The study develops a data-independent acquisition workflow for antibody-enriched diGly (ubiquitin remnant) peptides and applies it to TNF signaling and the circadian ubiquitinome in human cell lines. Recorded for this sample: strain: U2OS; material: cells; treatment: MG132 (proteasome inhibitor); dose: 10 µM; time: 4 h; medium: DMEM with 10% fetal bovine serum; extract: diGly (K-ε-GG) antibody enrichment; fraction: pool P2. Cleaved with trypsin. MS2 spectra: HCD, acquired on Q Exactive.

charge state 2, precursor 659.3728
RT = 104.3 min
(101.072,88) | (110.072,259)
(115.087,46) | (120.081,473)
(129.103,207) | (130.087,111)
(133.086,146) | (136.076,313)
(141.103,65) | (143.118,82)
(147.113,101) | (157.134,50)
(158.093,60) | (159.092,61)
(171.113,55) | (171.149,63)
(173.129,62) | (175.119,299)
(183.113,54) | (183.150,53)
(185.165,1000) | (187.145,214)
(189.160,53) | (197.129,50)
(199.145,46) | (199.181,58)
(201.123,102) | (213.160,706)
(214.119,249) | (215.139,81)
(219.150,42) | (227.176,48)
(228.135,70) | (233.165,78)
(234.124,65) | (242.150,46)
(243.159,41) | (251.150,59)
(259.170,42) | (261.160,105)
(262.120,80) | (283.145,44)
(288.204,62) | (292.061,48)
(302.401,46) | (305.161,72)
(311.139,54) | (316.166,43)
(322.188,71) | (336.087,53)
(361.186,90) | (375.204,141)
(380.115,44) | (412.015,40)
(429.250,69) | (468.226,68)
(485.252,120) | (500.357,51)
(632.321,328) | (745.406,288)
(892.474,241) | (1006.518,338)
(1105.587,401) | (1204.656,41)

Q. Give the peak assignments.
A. 120.081 = Imm-F; 136.076 = Imm-Y; 158.093 = y1-NH3; 171.149 = int VV-CO; 175.119 = y1; 185.165 = a2; 199.145 = int VV; 213.160 = b2; 214.119 = int VN; 233.165 = int FL-CO; 234.124 = int NF-CO; 261.160 = int FL; 262.120 = int NF; 283.145 = int FY-CO; 305.161 = y2-NH3; 311.139 = int FY; 322.188 = y2; 361.186 = int VNF; 375.204 = int NFL; 468.226 = y3-NH3; 485.252 = y3; 632.321 = y4; 745.406 = y5; 892.474 = y6; 1006.518 = y7; 1105.587 = y8; 1204.656 = y9

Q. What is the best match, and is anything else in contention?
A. LVVNFLFYFR
Confidence: 99%

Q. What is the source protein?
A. Pleckstrin homology domain-containing family J member 1 (PLEKHJ1, Q9NW61), residues 40 to 49.

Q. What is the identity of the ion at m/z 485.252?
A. The signal at m/z 485.252 corresponds to y3, namely the last 3 residues (YFR), charge 1+.

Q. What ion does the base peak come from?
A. m/z 185.165 corresponds to a2, i.e. the first 2 residues (LV), charge 1+, minus CO.

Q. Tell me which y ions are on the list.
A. y1, y2, y3, y4, y5, y6, y7, y8 and y9.